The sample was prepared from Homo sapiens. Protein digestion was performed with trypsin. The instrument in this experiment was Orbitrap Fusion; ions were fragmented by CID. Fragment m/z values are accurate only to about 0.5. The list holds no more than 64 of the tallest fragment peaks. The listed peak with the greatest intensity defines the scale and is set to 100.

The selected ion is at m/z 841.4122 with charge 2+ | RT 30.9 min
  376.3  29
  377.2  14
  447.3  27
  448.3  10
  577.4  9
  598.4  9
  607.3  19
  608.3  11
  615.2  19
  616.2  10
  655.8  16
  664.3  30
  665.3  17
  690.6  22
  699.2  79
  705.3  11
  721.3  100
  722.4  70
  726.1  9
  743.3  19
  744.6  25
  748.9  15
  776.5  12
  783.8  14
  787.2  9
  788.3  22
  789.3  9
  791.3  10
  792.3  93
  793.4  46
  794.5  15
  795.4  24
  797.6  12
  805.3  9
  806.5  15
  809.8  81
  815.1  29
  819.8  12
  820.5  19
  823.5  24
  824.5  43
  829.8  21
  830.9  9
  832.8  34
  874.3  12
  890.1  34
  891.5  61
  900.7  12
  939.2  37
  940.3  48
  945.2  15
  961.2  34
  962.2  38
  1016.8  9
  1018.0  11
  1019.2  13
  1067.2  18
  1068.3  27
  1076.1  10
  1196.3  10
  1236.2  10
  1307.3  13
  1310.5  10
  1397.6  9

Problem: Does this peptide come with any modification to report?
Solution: Yes. The peptide carries the following: acetylation on the N-terminus, carbamidomethylation on C12 and a TMT 6/10/11-plex tag on K14.

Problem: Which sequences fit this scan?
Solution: (+42.01)-GSVSNQQFAGGC(+57.02)AK(+229.16)
Reliability: very strong
Alternatives: none in contention

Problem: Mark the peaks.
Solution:
376.3,y1
447.3,y2
607.3,y3
664.3,y4
721.3,y5
792.3,y6
939.2,y7
699.2,y11^2
615.2,b6
743.3,b7
890.1,b8
961.2,b9
726.1,b7-NH3
598.4,y9^2 or b6-NH3
448.3,y2 isotope
665.3,y4 isotope
793.4,y6 isotope

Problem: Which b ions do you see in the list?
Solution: b6, b7, b8 and b9.

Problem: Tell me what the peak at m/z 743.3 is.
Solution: m/z 743.3 is identified as b7, representing the first 7 residues (GSVSNQQ), charge 1+.